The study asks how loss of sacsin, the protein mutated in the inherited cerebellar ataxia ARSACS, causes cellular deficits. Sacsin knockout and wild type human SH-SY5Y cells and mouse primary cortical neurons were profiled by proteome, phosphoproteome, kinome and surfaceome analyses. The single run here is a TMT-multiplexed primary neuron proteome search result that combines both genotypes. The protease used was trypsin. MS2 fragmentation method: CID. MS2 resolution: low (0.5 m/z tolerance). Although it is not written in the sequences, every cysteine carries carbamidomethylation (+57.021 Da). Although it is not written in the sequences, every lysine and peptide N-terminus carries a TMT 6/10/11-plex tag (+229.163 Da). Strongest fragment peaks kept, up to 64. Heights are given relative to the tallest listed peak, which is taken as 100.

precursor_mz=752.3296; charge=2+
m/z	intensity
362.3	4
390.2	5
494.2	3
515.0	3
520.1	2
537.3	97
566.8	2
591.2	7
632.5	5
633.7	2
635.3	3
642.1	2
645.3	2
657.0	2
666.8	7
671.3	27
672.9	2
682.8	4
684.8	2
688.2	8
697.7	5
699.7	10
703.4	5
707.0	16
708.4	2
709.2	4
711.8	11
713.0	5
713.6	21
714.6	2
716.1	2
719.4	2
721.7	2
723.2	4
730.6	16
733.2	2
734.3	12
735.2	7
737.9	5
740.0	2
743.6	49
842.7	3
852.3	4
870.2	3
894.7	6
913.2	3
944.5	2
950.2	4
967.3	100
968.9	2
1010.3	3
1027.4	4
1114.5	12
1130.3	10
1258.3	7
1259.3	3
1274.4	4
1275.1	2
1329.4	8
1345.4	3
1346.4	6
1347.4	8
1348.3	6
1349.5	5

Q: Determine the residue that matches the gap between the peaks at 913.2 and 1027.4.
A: Gap 114.2: asparagine (N), residue mass 114.0.

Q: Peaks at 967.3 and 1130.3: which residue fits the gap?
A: It works out to 163.0, which fits tyrosine (Y) (residue mass 163.1).

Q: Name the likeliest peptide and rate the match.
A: CSNCTDYQAR
Assignment confidence: firm, 99%

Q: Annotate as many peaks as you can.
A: 390.2 [b1], 520.1 [y4-NH3], 537.3 [y4], 591.2 [b3], 635.3 [y5-NH3], 723.2 [a4], 733.2 [b4-H2O], 734.3 [b4-NH3], 743.6 [parent-H2O^2+], 852.3 [b5], 913.2 [y7], 950.2 [b6-NH3], 967.3 [b6], 1010.3 [y8-NH3], 1027.4 [y8], 1114.5 [y9], 1130.3 [b7], 1258.3 [b8], 1259.3 [b8 isotope], 1329.4 [b9]